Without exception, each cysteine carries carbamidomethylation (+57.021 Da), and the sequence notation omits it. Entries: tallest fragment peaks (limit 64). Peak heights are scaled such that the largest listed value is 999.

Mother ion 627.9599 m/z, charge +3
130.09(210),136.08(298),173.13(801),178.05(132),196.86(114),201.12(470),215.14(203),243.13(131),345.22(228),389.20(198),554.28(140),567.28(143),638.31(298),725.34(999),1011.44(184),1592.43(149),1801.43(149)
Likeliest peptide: TVVNPSQANDMSAYQEK
Match confidence: very likely
Modified residues: none
Calculated mass: 1880.8574 Da
Share of listed intensity explained: 66%
Protein match: Ppx/GppA phosphatase family protein (SAMN05444388_10119, A0A1M5FMY7)
Fragment matches:
mz,ion
130.09,y1-17
136.08,immonium Y
173.13,a2
201.12,b2
567.28,y4
638.31,y5
725.34,y6

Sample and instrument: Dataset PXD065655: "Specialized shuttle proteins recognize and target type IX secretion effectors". The sample derives from Flavobacterium johnsoniae. The sample: strain: CJ1827 (streptomycin-resistant derivative of ATCC 17061); material: cell lysate; medium: Casitone Yeast Extract (CYE); extract: anti-GFP co-immunoprecipitation after DSSO cross-linking. Protease for the digest: trypsin. The mass spectrometer used for acquisition was Q Exactive Plus. Multiply charged fragments may be listed at their singly charged m/z, since the data were charge-deconvoluted.